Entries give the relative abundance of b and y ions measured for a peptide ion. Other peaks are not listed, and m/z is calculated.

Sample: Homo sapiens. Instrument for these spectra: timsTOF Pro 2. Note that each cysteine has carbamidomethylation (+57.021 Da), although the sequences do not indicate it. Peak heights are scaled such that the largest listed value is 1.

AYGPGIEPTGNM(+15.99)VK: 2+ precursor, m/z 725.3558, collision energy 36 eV
Mz 292.129 Int 0.38 b3; Mz 389.182 Int 0.23 b4; Mz 393.217 Int 0.47 y3; Mz 507.260 Int 0.14 y4; Mz 559.287 Int 0.55 b6
Mz 665.329 Int 0.21 y6; Mz 688.330 Int 0.23 b7; Mz 762.381 Int 1.00 y7; Mz 785.383 Int 0.29 b8; Mz 891.424 Int 0.34 y8
Mz 1004.508 Int 0.32 y9; Mz 1061.530 Int 0.28 y10; Mz 1158.582 Int 0.44 y11; Mz 1215.604 Int 0.30 y12

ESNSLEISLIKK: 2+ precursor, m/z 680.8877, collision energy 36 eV
Mz 418.157 Int 0.59 b4; Mz 501.376 Int 0.78 y4; Mz 588.408 Int 0.94 y5; Mz 701.492 Int 0.93 y6; Mz 830.535 Int 0.35 y7
Mz 943.619 Int 0.70 y8; Mz 973.484 Int 0.48 b9; Mz 1030.651 Int 1.00 y9; Mz 1231.726 Int 0.42 y11

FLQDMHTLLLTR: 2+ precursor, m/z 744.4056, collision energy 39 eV
Mz 389.218 Int 0.82 b3; Mz 716.466 Int 1.00 y6; Mz 772.345 Int 0.62 b6; Mz 853.525 Int 0.84 y7; Mz 984.566 Int 0.94 y8
Mz 1099.560 Int 0.58 b9; Mz 1099.593 Int 0.48 y9; Mz 1227.651 Int 0.56 y10

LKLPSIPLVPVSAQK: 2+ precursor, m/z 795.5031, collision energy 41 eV
Mz 242.186 Int 0.58 b2; Mz 355.270 Int 0.90 b3; Mz 433.241 Int 0.15 y4; Mz 539.355 Int 0.20 b5; Mz 629.362 Int 0.24 y6
Mz 652.439 Int 0.20 b6; Mz 728.430 Int 0.27 y7; Mz 938.567 Int 1.00 y9; Mz 961.644 Int 0.28 b9; Mz 1051.651 Int 0.44 y10
Mz 1138.683 Int 0.04 y11; Mz 1235.736 Int 0.35 y12; Mz 1315.835 Int 0.45 b13; Mz 1348.820 Int 0.39 y13; Mz 1443.893 Int 0.18 b14